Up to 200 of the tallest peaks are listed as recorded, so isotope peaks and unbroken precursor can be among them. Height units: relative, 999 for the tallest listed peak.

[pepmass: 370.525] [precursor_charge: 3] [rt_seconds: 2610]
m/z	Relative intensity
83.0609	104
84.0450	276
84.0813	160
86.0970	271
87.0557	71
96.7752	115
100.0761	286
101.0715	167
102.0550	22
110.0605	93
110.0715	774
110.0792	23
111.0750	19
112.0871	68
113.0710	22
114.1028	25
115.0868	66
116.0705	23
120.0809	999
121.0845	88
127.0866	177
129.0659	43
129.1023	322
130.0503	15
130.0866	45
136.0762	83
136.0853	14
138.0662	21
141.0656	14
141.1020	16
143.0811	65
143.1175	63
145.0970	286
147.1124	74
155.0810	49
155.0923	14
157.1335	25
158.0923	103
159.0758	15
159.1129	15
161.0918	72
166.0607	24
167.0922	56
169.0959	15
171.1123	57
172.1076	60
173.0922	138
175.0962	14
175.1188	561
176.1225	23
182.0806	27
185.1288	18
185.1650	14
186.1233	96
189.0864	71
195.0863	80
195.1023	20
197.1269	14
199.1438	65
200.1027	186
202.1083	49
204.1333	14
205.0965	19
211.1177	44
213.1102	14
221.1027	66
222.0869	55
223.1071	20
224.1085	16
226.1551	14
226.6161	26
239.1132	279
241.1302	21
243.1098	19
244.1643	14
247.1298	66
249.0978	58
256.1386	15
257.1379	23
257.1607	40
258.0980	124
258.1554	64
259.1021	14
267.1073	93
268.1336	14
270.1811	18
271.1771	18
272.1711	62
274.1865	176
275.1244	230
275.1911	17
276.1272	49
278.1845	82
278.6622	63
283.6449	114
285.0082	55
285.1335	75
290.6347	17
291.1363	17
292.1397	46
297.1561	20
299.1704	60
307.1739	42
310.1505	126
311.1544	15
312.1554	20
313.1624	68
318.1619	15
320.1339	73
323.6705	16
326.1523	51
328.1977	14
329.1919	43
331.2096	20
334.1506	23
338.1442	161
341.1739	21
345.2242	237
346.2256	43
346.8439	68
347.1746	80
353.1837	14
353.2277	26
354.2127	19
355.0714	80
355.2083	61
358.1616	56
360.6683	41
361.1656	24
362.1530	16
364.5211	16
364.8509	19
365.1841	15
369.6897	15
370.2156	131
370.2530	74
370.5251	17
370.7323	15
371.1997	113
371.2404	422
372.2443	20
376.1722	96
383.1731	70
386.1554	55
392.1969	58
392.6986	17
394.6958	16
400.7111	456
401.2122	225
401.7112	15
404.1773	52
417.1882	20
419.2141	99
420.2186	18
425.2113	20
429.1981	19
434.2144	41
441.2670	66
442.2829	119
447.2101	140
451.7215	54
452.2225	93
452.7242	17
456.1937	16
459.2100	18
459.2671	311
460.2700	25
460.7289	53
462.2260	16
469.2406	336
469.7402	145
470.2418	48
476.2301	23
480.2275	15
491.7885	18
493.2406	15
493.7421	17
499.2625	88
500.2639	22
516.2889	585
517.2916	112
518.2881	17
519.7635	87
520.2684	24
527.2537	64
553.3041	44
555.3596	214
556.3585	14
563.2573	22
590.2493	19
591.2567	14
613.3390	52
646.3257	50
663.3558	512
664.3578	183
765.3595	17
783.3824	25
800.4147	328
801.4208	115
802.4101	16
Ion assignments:
175.1188	y1
274.1865	y2
345.2242	y3
459.2671	y4
516.2889	y5
663.3558	y6
800.4147	y7
400.7111	y7^2
469.2406	y8^2
313.1624	y8^3
519.7635	y9^2
346.8439	y9^3
173.0922	b2
310.1505	b3
447.2101	b4
326.1523	b6^2
383.1731	b7^2
158.0923	y1-NH3
257.1607	y2-NH3
328.1977	y3-NH3
499.2625	y5-NH3
646.3257	y6-NH3
323.6705	y6-NH3^2
783.3824	y7-NH3
392.1969	y7-NH3^2
460.7289	y8-NH3^2
155.0810	b2-H2O
292.1397	b3-H2O
429.1981	b4-H2O
145.0970	a2
419.2141	a4
364.5211	parent-H2O^3
364.8509	parent-NH3^3
370.5251	parent^3
143.1175	internal AV-CO
171.1123	internal AV
205.0965	internal FG
211.1177	internal TH-CO
221.1027	internal TH-H2O
239.1132	internal TH
243.1098	internal GNA
247.1298	internal HH-CO
257.1379	internal HF-CO
275.1244	internal HH
285.1335	internal HF
358.1616	internal THH-H2O
376.1722	internal THH
87.0557	imm(N)
110.0715	imm(H)
112.0871	imm(R-NH3)
120.0809	imm(F)
111.0750	imm(H) iso1
121.0845	imm(F) iso1
176.1225	y1 iso1
275.1911	y2 iso1
276.1272	internal HH iso1
311.1544	b3 iso1
346.2256	y3 iso1
347.1746	y9^3 iso1
365.1841	parent-NH3^3 iso1
392.6986	y7-NH3^2 iso1
401.2122	y7^2 iso1
401.7112	y7^2 iso2
420.2186	a4 iso1
460.2700	y4 iso1
469.7402	y8^2 iso1
470.2418	y8^2 iso2
500.2639	y5-NH3 iso1
517.2916	y5 iso1
520.2684	y9^2 iso1
664.3578	y6 iso1
801.4208	y7 iso1
Rank 1: ATHHFGNAVR (99%)
Calculated mass: 1108.5526 Da
Share of listed intensity explained: 57%
Bond coverage: 9 of 9
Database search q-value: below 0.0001
Residues whose order the peaks leave open: none

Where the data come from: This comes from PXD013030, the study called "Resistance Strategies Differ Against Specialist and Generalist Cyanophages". Sample details: organism: Synechococcus; treatment: cyanophage infection. Cleaved with trypsin. Mass spectrometer Q Exactive, fragmentation HCD.